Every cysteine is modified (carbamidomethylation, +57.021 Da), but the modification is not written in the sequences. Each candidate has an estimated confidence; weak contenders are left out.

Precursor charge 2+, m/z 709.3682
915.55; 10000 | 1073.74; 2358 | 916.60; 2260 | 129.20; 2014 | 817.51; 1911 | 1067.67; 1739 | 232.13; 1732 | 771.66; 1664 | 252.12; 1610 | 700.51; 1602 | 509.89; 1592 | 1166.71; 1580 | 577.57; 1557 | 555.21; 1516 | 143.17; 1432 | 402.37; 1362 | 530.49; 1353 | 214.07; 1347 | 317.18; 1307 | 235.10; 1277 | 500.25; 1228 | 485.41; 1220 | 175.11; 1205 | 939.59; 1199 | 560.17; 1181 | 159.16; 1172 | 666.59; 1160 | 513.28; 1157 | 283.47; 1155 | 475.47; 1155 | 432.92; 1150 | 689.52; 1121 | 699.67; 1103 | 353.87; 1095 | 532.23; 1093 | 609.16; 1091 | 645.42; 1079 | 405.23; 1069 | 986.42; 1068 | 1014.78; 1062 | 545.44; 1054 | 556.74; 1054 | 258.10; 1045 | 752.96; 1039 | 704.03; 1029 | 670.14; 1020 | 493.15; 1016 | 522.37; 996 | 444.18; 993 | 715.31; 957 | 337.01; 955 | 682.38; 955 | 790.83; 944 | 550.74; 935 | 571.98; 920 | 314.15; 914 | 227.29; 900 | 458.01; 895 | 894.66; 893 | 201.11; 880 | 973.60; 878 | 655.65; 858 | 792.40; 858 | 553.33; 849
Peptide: SSGLSAPAGLSEVSR
Match confidence: strong, 90%
Competing matches: none
Formula: C58H100N18O23; Mass error: +0.7 ppm; Backbone bonds with an ion: 3 of 14; From protein: Uncharacterized protein (BK022_21950, A0A1S1P059); Protein's organism: Methylorubrum extorquens
Ion assignments:
- 175.11: b2 or y1
- 214.07: b3-H2O
- 232.13: b3
- 317.18: a4
- 700.51: precursor-H2O++
- 915.55: y9
- 916.60: y9 M+1
- 1073.74: y11

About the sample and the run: The sample analysed here came from Methylorubrum extorquens PA1. The sample: strain: PA1; material: bacterial cells; setting: in planta (Arabidopsis thaliana phyllosphere). Protein digestion was performed with trypsin. Run on Orbitrap Fusion, fragmented with HCD. MS2 resolution: low (0.5 m/z tolerance).